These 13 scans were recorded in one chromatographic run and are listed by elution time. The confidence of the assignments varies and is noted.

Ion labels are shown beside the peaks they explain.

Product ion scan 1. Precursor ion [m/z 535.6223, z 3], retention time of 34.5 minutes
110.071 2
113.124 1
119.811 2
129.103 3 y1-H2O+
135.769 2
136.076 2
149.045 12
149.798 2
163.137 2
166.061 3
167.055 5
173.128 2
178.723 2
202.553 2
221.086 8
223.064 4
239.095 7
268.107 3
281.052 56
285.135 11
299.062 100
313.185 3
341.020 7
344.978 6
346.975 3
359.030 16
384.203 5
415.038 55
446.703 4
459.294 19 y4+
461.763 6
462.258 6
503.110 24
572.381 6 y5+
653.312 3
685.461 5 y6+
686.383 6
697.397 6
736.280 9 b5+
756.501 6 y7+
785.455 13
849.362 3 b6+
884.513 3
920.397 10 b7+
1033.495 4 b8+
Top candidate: RVC(cys)EEIAIIPSKK (outside chance)

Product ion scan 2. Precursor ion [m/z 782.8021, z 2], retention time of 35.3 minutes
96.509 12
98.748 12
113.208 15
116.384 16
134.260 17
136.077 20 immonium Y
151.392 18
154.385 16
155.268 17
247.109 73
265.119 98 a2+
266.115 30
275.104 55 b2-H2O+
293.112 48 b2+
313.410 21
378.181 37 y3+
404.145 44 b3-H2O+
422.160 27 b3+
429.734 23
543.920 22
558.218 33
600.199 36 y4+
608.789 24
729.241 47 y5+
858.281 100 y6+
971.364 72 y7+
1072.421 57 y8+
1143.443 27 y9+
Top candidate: EYEATLEEC(cys)C(cam)AK (probable)
Elemental formula: C62H97N15O26S3

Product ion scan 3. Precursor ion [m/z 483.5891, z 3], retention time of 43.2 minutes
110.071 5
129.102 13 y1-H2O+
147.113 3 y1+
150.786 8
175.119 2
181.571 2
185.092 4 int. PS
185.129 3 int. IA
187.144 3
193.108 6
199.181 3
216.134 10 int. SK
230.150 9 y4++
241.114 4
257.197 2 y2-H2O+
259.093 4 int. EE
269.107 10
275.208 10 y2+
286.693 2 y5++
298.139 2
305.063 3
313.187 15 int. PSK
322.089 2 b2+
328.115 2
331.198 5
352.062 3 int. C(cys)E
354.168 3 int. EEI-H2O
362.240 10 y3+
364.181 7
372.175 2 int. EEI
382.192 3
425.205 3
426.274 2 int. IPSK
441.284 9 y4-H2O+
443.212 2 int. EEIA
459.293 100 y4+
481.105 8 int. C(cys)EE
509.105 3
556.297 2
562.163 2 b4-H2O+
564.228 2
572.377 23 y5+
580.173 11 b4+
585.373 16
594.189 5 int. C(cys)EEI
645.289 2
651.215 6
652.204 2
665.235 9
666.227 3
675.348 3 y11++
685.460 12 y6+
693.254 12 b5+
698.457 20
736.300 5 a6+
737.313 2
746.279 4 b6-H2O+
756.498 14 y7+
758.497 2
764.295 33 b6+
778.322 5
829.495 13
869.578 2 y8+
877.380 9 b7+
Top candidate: VC(cys)EEIAIIPSKK (probable)
Elemental formula: C62H109N15O20S2

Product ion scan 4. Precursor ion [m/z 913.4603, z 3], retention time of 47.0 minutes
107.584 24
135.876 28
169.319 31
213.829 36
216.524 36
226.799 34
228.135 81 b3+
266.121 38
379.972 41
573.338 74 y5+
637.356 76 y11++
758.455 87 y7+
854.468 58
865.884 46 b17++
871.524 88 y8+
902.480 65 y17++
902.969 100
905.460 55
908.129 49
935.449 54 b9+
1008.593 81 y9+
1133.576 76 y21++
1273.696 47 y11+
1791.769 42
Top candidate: GVAMNPVEHPFGGGN(deam)HQHIGKPSTIR (probable)
Elemental formula: C119H184N38O35S

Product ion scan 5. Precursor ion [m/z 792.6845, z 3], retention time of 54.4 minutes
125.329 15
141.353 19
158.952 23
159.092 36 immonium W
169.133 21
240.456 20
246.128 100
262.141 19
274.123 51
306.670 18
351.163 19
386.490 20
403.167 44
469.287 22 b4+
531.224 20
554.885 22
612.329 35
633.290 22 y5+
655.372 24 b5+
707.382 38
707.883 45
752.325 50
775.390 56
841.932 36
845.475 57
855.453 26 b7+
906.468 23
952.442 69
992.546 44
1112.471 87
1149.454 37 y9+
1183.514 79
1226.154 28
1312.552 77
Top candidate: RLQAWEADQQEEEEEEEAR selected as M+1 (favoured)

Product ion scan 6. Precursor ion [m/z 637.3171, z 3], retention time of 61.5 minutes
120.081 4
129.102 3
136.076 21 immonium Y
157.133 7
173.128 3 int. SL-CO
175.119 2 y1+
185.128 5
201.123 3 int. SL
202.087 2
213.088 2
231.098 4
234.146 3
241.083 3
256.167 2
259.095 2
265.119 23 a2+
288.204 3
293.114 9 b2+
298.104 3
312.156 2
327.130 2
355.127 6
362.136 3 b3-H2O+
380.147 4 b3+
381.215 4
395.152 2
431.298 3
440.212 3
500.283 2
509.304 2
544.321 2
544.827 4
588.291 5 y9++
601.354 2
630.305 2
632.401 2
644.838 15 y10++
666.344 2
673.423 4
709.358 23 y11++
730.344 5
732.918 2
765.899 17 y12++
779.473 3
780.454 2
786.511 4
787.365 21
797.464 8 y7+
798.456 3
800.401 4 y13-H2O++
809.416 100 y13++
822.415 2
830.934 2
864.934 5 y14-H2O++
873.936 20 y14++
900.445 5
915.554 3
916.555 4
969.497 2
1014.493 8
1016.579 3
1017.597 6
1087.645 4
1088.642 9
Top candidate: YESLELC(cys)RPVLQQGR (probable)
Elemental formula: C80H132N24O26S2

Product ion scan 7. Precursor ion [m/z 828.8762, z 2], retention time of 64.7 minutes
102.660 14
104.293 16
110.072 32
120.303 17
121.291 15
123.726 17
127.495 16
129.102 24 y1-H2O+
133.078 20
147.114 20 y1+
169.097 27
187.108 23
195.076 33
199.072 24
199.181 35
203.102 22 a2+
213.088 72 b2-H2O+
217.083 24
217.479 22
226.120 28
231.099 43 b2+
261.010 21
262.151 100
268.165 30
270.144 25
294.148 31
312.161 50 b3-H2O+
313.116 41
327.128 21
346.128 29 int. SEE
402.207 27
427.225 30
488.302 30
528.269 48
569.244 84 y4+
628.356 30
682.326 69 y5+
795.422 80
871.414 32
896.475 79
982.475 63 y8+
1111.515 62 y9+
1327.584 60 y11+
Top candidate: ETVSEESNVLC(cys)LSK (probable)
Elemental formula: C66H113N17O28S2

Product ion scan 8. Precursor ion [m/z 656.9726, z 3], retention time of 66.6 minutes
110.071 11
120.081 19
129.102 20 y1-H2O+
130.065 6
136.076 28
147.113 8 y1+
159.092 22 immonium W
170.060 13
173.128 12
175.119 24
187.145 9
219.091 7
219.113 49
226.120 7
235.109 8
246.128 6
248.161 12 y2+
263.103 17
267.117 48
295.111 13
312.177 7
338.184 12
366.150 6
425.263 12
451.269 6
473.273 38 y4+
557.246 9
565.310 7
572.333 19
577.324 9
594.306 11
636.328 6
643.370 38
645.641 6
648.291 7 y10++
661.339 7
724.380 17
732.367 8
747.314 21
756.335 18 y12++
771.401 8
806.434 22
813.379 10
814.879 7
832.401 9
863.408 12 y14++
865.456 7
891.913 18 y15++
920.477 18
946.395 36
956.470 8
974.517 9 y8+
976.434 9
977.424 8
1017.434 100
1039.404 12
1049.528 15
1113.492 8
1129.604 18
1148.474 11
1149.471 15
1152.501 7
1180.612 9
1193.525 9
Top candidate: WGTLTDC(cys)VVMRDPQTK (outside chance)

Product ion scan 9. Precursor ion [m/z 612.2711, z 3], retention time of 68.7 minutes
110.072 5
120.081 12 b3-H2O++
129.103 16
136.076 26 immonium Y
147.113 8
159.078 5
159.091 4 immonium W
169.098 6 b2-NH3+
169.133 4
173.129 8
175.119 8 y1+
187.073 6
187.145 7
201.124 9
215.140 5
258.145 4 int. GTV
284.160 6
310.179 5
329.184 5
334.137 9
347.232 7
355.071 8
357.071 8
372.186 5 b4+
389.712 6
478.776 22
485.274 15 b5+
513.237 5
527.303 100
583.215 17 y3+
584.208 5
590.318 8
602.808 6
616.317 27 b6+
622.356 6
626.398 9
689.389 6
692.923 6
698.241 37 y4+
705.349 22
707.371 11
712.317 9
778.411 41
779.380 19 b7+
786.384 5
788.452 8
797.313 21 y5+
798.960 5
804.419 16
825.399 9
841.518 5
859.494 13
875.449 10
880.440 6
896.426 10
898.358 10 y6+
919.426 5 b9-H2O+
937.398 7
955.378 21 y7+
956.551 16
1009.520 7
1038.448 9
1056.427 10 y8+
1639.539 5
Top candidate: KGADIMYTGTVDC(cys)WR (probable)
Elemental formula: C77H119N21O25S3

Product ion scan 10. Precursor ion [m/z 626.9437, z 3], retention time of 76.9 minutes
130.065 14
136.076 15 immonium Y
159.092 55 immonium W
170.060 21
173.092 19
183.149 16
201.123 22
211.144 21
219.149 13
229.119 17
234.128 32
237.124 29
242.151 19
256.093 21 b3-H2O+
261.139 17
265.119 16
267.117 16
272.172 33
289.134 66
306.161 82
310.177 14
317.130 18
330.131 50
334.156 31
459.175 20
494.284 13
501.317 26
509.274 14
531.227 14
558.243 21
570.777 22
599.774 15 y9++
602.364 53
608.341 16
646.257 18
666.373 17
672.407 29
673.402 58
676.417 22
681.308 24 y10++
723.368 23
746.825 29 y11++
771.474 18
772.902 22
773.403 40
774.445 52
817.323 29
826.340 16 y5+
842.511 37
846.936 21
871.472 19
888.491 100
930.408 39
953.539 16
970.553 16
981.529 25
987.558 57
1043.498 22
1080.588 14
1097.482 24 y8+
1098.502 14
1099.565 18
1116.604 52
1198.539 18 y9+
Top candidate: GTDIMYTGTLDC(cys)WRK (outside chance)

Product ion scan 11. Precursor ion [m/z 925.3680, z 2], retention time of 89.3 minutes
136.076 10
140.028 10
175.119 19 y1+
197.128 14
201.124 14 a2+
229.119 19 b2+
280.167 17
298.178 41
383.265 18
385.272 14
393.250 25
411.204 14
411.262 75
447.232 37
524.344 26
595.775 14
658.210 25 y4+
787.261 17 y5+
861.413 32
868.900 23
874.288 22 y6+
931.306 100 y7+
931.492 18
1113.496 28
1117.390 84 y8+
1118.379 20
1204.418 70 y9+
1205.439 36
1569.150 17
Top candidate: LDVGNFSWGSEC(cys)C(cam)TR (probable)
Elemental formula: C75H112N22O27S3

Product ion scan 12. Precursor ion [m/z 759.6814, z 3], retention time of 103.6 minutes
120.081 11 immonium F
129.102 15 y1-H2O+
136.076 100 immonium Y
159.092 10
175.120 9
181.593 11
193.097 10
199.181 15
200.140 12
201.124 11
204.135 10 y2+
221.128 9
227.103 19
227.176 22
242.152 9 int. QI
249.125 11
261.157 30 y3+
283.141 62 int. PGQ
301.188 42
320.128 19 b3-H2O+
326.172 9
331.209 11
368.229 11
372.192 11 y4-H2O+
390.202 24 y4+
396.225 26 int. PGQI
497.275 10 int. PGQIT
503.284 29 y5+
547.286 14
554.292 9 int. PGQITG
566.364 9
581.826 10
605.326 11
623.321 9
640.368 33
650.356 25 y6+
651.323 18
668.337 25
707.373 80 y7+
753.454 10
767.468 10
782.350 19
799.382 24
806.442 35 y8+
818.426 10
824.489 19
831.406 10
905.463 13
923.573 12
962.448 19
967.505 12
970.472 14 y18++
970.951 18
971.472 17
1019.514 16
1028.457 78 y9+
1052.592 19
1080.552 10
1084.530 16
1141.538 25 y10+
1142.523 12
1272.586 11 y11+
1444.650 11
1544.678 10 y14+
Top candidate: SSYPGQITGNMIC(cys)VGFLEGGK (probable)
Elemental formula: C97H153N25O32S3

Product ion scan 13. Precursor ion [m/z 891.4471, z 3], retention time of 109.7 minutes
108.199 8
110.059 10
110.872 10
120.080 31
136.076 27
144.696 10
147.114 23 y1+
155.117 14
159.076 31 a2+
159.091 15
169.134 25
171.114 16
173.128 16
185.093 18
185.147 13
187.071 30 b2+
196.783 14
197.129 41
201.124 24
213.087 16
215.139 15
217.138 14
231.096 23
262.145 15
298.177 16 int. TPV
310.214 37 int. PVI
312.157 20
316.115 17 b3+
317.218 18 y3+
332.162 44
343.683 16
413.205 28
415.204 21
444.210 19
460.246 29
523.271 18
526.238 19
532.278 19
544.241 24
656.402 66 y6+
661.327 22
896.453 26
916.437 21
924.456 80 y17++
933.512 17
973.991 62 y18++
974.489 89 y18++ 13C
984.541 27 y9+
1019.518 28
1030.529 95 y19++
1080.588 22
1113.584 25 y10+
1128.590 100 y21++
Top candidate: GEETPVIVGSALC(cys)ALEGRDPELGLK (outside chance)

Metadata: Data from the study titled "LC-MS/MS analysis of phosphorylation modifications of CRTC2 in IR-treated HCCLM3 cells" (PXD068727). The origin of the sample is Homo sapiens. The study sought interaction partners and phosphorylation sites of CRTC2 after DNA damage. Sample details: strain: HCCLM3; material: cells; treatment: ionizing irradiation; extract: CRTC2 pull-down, tryptic digest. Digestion protease: trypsin. Spectra were recorded on Orbitrap Eclipse using HCD fragmentation.